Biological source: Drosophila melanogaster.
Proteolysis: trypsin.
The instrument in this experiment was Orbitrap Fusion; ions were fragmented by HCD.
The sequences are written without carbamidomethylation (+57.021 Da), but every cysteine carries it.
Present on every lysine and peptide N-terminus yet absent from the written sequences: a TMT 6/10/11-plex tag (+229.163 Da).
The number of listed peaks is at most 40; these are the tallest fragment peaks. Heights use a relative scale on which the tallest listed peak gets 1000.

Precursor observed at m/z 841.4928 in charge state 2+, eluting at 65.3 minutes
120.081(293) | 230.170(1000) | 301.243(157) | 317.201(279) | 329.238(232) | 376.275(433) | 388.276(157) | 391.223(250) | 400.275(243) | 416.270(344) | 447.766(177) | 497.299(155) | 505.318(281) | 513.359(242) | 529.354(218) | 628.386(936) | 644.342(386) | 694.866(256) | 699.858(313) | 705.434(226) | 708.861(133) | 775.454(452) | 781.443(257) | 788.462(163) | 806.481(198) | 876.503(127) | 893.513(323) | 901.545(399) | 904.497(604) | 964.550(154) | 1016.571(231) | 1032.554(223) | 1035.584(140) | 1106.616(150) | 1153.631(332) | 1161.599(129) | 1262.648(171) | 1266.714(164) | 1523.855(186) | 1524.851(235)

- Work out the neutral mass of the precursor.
  1680.971 Da, i.e. (m/z − 1.00728) × 2.

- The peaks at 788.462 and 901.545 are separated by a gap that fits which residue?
  The gap equals 113.083 and corresponds to leucine or isoleucine (L/I), which has a residue mass of 113.084.

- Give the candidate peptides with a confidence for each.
  SVIHDIVLVGGSTR
Conf.: 0.99

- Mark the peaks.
  230.17: cleaved tag | 317.20: b1 | 388.28: a2 | 416.27: b2 | 497.30: b7^2 | 529.35: b3 | 781.44: b5 | 788.46: y8 | 901.55: y9 | 1016.57: y10 | 1153.63: y11 | 1266.71: y12

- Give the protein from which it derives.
  Heat shock 70 kDa protein cognate 4 (Hsc70-4, P11147), residues 329 to 342.

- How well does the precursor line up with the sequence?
  The calculated m/z is 841.4936, so the error is -0.9 ppm.